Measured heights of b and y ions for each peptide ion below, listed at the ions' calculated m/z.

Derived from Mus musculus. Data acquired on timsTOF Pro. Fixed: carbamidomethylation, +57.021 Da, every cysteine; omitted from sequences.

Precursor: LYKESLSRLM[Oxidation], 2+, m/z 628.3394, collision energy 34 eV
405.250	31	b3
522.270	57	y4
534.292	100	b4
621.324	34	b5
635.354	36	y5
722.387	81	y6
734.408	33	b6
851.429	98	y7
977.541	44	b8
979.524	47	y8
1090.625	27	b9

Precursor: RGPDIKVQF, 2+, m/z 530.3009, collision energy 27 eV
311.183	19	b3
393.213	26	y3
426.210	76	b4
521.308	79	y4
539.294	100	b5
634.392	27	y5
667.389	89	b6
749.419	23	y6
766.457	100	b7
846.472	14	y7
894.516	23	b8
903.493	17	y8

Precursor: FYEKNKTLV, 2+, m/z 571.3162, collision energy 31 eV
311.139	90	b2
440.182	21	b3
460.313	23	y4
574.356	36	y5
682.320	100	b5
702.451	60	y6
810.414	38	b6
831.493	71	y7
911.462	75	b7
994.557	43	y8

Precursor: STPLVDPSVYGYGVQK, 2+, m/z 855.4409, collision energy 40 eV
399.224	75	b4
431.261	71	y4
498.292	42	b5
613.319	27	b6
651.346	49	y6
710.372	86	b7
797.404	49	b8
814.409	100	y7
896.472	37	b9
1000.510	59	y9
1059.536	52	b10
1097.563	41	y10

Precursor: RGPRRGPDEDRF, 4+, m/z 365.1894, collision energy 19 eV
322.187	29	y2
389.233	33	b7++
389.672	23	y6++
437.214	86	y3
496.233	31	y8++
566.257	100	y4
568.781	36	b10++
681.284	37	y5
778.337	21	y6
835.358	34	y7

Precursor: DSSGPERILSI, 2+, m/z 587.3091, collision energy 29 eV
332.218	22	y3
347.120	26	b4
444.173	9	b5
445.302	20	y4
573.215	11	b6
601.403	30	y5
729.316	34	b7
730.446	21	y6
827.499	100	y7
842.400	76	b8
884.520	73	y8
955.484	100	b9
971.552	54	y9
1042.516	64	b10
1058.584	7	y10

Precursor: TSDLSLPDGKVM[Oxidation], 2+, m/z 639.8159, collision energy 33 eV
304.114	23	b3
393.217	17	y3
417.198	37	b4
450.238	18	y4
504.230	18	b5
565.265	39	y5
617.314	15	b6
662.318	100	y6
714.367	3	b7
775.402	88	y7
862.434	64	y8
975.518	23	y9
1014.510	13	b10
1090.545	13	y10

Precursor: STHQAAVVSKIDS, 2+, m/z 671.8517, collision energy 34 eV
326.146	55	b3
454.204	56	b4
525.242	46	b5
549.288	82	y5
596.279	66	b6
695.347	39	b7
747.425	67	y7
794.416	48	b8
818.462	25	y8
881.448	45	b9
889.499	100	y9
1017.557	37	y10

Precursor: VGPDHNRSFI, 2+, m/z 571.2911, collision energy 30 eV
366.202	19	y3
369.177	38	b4
506.236	45	b5
522.303	20	y4
620.279	8	b6
636.346	100	y5
773.405	18	y6
776.380	23	b7
863.412	50	b8
888.432	93	y7
985.485	59	y8
1010.480	38	b9
1042.506	7	y9

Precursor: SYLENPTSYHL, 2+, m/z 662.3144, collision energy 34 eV
364.187	37	b3
432.224	39	y3
493.229	43	b4
519.256	25	y4
607.272	10	b5
620.304	43	y5
704.325	33	b6
717.357	76	y6
831.400	100	y7
960.442	44	y8
1055.468	10	b9
1073.526	24	y9

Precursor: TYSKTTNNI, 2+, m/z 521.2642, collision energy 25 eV
352.150	12	b3
360.188	21	y3
461.235	34	y4
480.245	20	b4
562.283	19	y5
581.293	24	b5
682.341	24	b6
690.378	24	y6
777.410	100	y7
796.384	22	b7
910.427	28	b8
940.473	14	y8

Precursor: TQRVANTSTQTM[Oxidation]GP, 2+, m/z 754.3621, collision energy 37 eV
320.127	100	y3
421.175	27	y4
549.234	77	y5
556.320	79	b5
650.281	69	y6
670.363	75	b6
771.411	48	b7
858.443	60	b8
952.404	31	y9
959.490	58	b9
1087.549	56	b10

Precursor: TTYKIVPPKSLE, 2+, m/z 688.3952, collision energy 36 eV
348.177	38	y3
366.166	23	b3
476.271	61	y4
494.261	56	b4
573.324	61	y5
607.345	47	b5
670.377	100	y6
706.413	55	b6
769.445	67	y7
803.466	51	b7
882.529	33	y8
1010.624	39	y9
1028.614	37	b9

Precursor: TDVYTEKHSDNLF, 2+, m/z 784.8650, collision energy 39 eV
316.150	100	b3
580.261	13	b5
709.304	27	b6
860.426	30	y7
974.458	64	b8
1090.516	46	y9